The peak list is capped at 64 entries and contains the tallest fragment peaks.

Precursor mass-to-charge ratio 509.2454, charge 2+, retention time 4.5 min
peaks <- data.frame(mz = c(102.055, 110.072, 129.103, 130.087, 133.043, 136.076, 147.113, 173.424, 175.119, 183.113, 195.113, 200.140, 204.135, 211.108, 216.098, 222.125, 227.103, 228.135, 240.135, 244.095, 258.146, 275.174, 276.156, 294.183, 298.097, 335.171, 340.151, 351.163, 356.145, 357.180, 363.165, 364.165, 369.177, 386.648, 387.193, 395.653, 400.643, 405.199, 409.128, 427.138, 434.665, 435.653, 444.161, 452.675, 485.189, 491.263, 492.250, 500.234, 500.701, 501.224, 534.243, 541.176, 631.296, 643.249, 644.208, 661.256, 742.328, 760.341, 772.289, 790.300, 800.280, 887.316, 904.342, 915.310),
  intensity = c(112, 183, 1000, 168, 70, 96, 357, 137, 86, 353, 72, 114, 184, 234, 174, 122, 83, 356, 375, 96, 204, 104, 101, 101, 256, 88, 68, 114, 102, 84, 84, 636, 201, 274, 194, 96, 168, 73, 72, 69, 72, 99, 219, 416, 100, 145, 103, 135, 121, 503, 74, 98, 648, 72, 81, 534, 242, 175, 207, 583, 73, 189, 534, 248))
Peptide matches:
- EKEPEEEK - 90%
Molecular formula: C42H68N10O19
Monoisotopic mass: 1016.4662 Da
Matched intensity: 32%
Cleavages seen: 6 of 7
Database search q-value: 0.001
Labelled peaks:
* 129.103 = y1-H2O
* 631.296 = y5
* 240.135 = b2-H2O
* 147.113 = y1
* 742.328 = b6
* 258.146 = b2
* 369.177 = b3-H2O
* 387.193 = b3
* 760.341 = y6
* 130.087 = y1-NH3
* 500.234 = p-H2O^2+
* 102.055 = a1
* 356.145 = int(EPE)
* 276.156 = y2
* 485.189 = int(EPEE)
* 534.243 = y4
* 405.199 = y3

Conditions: The sample comes from Arabidopsis thaliana. Conditions of this sample: strain: T87 cell line; material: cultured cells; genotype: stably expressing 3xFLAG-10xHis-NRPE1 and GFP; extract: anti-FLAG affinity purified Pol V complex; medium: JPL3 medium. The enzyme used for digestion was trypsin. Mass spectrometer Q Exactive, fragmentation HCD.